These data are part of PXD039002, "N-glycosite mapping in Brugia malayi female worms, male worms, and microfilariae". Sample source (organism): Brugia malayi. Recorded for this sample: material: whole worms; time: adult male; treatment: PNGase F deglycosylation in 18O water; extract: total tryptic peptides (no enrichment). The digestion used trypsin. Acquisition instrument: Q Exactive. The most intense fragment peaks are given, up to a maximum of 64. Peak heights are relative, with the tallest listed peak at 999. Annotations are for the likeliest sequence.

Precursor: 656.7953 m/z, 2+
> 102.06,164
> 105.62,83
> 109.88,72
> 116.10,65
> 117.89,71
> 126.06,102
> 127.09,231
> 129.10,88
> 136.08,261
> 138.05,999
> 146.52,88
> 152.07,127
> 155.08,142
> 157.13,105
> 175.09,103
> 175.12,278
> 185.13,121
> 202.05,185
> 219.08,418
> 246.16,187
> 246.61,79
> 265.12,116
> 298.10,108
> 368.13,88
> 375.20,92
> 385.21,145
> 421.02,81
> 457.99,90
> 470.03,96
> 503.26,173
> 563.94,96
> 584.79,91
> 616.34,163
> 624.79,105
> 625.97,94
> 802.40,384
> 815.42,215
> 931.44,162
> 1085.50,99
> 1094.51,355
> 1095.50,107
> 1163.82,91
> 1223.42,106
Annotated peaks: 175.12 y1 +R; 246.16 y2 +A; 375.20 y3 +E; 503.26 y4 +Q; 616.34 y5 +L; 802.40 y7 +GE; 931.44 y8 +E; 1094.51 y9 +Y; 219.08 b2 +AM(+15.99); 155.08 b2-CH4SO; 624.79 precursor-CH4SO^2; 102.06 immonium E; 136.08 immonium Y
Match: AM(+15.99)YEGELQEAR
Reliability: very strong
Not ruled out: none close
PTMs: oxidation on M2
Calculated mass: 1311.5765 Da
Explained intensity: 41%
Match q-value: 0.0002
Order taken from the database: A1-M2, G5-E6